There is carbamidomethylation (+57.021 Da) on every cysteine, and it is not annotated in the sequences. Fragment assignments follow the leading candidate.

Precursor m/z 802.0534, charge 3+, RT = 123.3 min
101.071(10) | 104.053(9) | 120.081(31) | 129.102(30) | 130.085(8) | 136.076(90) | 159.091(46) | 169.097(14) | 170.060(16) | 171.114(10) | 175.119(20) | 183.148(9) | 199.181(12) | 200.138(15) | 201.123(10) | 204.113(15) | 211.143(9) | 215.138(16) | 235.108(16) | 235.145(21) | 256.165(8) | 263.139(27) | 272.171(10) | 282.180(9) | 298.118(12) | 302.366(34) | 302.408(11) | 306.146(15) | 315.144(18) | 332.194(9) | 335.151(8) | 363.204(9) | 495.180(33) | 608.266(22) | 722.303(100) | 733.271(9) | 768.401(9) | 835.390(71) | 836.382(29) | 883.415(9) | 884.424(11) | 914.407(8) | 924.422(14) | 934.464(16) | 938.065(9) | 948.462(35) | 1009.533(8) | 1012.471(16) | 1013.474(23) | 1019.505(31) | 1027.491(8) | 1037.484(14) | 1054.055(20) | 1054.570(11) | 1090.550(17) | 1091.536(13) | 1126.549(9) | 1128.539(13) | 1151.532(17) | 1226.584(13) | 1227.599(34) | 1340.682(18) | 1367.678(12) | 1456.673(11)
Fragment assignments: 722.303 -> y5 | 136.076 -> imm. Y | 835.390 -> y6 | 948.462 -> y7 | 495.180 -> y3 | 1019.505 -> y8 | 836.382 -> y6 isotope | 608.266 -> y4 | 175.119 -> y1 | 1090.550 -> y9 | 1151.532 -> b11 | 1012.471 -> y18-H2O^2 | 235.108 -> internal-YA | 200.138 -> b2 | 306.146 -> internal-YAA | 924.422 -> b8 | 1037.484 -> b9 | 1091.536 -> y9 isotope | 1367.678 -> y12 | 1456.673 -> b14 | 171.114 -> internal-IG | 104.053 -> imm. M | 363.204 -> b3 | 256.165 -> internal-AAL | 335.151 -> y2
Leading candidate: AKYESDMVIGGYAALINLCCR (99%)
Theoretical neutral mass: 2403.1385 Da | Error: -0.1 ppm | Matched intensity: 51% | Measured neutral mass: 2403.138 Da

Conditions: The study covers Mus musculus and Rattus norvegicus. Sample details: material: brain membrane fraction; treatment: none (input membranes); method: Q Exactive HF-X, HCD top25. The digest was prepared with trypsin. Fragmentation method: HCD.